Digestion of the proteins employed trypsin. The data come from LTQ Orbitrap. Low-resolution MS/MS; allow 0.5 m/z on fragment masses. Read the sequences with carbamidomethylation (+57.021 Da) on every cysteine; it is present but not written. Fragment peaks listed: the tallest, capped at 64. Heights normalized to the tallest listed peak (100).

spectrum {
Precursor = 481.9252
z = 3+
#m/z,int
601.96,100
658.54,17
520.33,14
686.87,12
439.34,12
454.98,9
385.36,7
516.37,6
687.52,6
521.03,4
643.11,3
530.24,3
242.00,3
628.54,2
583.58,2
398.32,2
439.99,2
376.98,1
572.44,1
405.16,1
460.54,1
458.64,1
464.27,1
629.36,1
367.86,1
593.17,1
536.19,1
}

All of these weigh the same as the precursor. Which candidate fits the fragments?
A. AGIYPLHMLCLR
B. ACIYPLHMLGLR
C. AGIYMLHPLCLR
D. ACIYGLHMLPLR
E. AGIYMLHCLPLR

E
Per candidate, the matched b and y ions number 7 for A, 2 for B, 9 for C, 5 for D and 11 for E.

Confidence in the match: firm, 99%
Peak annotations: 601.96 is y9^2+ | 658.54 is y5 or y10^2+ | 520.33 is y8^2+ | 686.87 is y11^2+ | 439.34 is y10^3+ | 454.98 is y7^2+ | 385.36 is y3 | 530.24 is b9^2+ | 242.00 is b3 | 398.32 is y6^2+